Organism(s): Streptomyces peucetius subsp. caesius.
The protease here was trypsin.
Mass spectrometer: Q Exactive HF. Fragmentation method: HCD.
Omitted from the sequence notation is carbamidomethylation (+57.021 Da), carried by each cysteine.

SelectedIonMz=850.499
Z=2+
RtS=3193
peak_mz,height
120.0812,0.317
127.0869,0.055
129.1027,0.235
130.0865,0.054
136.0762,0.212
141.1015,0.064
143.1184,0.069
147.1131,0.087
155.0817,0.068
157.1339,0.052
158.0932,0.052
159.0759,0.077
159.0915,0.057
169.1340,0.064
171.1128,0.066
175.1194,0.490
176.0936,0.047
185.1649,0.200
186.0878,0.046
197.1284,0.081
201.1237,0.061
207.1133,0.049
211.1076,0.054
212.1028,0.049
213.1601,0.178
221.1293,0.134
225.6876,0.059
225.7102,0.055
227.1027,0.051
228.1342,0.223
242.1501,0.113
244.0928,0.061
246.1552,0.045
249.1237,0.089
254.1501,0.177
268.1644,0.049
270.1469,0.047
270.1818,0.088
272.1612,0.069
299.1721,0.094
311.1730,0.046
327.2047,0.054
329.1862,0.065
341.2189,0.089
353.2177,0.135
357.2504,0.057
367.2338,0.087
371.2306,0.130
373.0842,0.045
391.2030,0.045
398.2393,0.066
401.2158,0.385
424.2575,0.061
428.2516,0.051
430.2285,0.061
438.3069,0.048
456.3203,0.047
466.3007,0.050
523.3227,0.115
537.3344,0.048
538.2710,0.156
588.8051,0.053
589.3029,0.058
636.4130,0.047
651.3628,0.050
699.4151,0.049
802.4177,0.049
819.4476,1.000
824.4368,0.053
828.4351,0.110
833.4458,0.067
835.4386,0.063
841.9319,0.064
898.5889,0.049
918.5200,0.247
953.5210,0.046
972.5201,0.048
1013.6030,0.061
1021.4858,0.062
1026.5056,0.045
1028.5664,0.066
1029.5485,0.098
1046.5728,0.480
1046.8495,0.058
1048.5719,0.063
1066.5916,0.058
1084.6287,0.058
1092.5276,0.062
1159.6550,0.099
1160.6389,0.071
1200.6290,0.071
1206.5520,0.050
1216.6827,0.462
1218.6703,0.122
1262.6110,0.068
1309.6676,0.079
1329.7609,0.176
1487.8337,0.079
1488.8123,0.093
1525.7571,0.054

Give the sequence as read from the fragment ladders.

The precursor ion at m/z 850.499 carries charge 2+, so its neutral mass is 1698.983 Da.

From the C-terminus, the y series, with water plus one proton (19.018) as its origin:
y1 175.1194: +156.1016 = R
y3 401.2158: +226.0964 = a gap (could be E + P, in either order)
y4 538.2710: +137.0552 = H
y5 651.3628: +113.0918 = L/I
y7 819.4476: +168.0848 = a gap (could be A + P, in either order)
y8 918.5200: +99.0724 = V
y9 1046.5728: +128.0528 = Q
y10 1159.6550: +113.0822 = L/I
y11 1216.6827: +57.0277 = G
y12 1329.7609: +113.0782 = L/I
y14 1487.8337: +158.0728 = a gap (could be A + S, or G + T, in either order)
Last y ion to MH+: 212.16 = a gap (could be L/I + V, in either order)

b series, read from the N-terminus, starting from a proton (1.007):
b2 213.1601: +212.1528 = a gap (could be L/I + V, in either order)
b3 270.1818: +57.0217 = G
b4 371.2306: +101.0488 = T

Putting the steps together: <212.1528>GTLGLQV<168.0848>LH<226.0964>R. This is not a full sequence. Each L may be isoleucine.

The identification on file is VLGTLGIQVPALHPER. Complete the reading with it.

212.1528 Da is VL, whose residues add up to 212.152.
168.0848 Da is PA, whose residues add up to 168.090.
226.0964 Da is PE, whose residues add up to 226.095.
Its calculated mass is 1698.978 Da, and the precursor gives 1698.983.

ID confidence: very high
Fragment annotation:
  143.1184 int. LG-CO
  158.0932 y1-NH3
  159.0759 int. GT
  169.1340 int. VP-CO
  171.1128 int. LG
  175.1194 y1
  185.1649 a2
  197.1284 int. VP
  213.1601 b2
  227.1027 int. PE
  228.1342 int. QV
  242.1501 int. IQ
  254.1501 int. LGT-H2O
  268.1644 int. VPA
  270.1818 b3
  272.1612 int. LGT
  299.1721 int. GIQ
  341.2189 int. IQV
  353.2177 b4-H2O
  371.2306 b4
  398.2393 int. GIQV
  401.2158 y3
  466.3007 b5-H2O
  523.3227 b6-H2O
  538.2710 y4
  636.4130 b7-H2O
  651.3628 y5
  802.4177 y7-NH3
  819.4476 y7
  918.5200 y8
  1028.5664 y9-H2O
  1029.5485 y9-NH3
  1046.5728 y9
  1159.6550 y10
  1216.6827 y11
  1329.7609 y12
  1487.8337 y14